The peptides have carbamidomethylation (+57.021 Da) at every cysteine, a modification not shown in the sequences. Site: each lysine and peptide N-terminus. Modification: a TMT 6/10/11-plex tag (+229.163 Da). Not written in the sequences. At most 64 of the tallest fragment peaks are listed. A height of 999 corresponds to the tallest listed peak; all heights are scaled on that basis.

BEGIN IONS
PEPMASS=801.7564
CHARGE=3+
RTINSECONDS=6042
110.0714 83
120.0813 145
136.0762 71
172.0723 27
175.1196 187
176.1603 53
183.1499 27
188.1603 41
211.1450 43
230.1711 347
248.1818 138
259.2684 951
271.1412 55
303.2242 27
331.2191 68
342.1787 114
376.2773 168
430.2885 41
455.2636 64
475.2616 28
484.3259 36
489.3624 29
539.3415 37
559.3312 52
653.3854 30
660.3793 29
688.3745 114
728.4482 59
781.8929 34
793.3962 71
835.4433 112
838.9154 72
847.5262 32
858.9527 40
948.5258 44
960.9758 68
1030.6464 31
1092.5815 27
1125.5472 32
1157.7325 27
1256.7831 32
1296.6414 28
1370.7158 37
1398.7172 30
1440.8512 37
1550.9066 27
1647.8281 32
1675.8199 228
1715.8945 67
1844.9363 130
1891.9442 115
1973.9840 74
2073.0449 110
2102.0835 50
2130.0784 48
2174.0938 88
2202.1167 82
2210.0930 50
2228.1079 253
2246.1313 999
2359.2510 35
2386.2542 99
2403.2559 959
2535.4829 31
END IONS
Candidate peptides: unidentified
Precursor neutral mass: 2402.247 Da

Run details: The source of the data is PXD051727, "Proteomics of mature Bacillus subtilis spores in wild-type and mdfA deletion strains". The sample was prepared from Bacillus subtilis PY79. Sample conditions: strain: PY79; material: mature spores; extract: high pH reversed-phase peptide fraction; fraction: 6. Cleavage enzyme: trypsin. The spectra were recorded on Orbitrap Fusion.